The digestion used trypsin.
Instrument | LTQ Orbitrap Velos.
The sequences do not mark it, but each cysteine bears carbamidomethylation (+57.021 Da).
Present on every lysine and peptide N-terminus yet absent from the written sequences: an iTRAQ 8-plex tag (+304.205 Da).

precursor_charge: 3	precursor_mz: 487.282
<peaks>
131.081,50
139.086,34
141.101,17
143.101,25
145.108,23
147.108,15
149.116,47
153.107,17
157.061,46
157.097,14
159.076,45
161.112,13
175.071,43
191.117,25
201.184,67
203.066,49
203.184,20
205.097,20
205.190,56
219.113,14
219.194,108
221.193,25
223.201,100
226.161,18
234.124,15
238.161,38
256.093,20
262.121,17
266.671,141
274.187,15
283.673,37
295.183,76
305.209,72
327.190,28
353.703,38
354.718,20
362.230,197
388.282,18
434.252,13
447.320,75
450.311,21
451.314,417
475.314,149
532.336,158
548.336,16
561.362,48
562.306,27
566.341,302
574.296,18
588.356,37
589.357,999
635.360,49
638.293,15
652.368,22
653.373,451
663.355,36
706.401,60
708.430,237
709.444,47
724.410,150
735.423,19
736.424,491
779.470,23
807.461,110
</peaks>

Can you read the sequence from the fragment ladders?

The neutral mass of the precursor (m/z 487.282, 3+) is 1458.824 Da.

Start at 19.018 (water plus a proton) and follow the y series from the C-terminus:
y1 451.314: +432.296 = K(+304.21)
y2 566.341: +115.027 = D
y3 653.373: +87.032 = S
y4 724.410: +71.037 = A
Going from the last y ion to the whole peptide (MH+): 735.42 = a stretch of undetermined residues

Reading the b ions from the N-terminus, with a proton (1.007) as the start:
b1 362.230: +361.223 = G with the terminal +304.21
b2 475.314: +113.084 = L/I
b3 532.336: +57.022 = G
b4 589.357: +57.021 = G
b5 736.424: +147.067 = F
b6 807.461: +71.037 = A
(MH+ - H2O) less the final b ion: 634.36 = a stretch of undetermined residues

The sequence assigned to this spectrum is GLGGFASDK, and its computed mass is 1458.829 Da. Note that the steps do not separate L from I.

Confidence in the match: very strong
Annotation: 451.314 y1, 226.161 y1(2+), 566.341 y2, 283.673 y2(2+), 653.373 y3, 327.190 y3(2+), 724.410 y4, 362.230 b1, 475.314 b2, 532.336 b3, 589.357 b4, 736.424 b5, 807.461 b6, 548.336 y2-H2O, 635.360 y3-H2O, 706.401 y4-H2O, 353.703 y4-H2O(2+), 447.320 a2, 561.362 a4, 708.430 a5, 779.470 a6, 131.081 AS-CO internal, 159.076 AS internal, 175.071 SD-CO internal, 191.117 FA-CO internal, 203.066 SD internal, 205.097 GF internal, 219.113 FA internal, 305.209 tag ion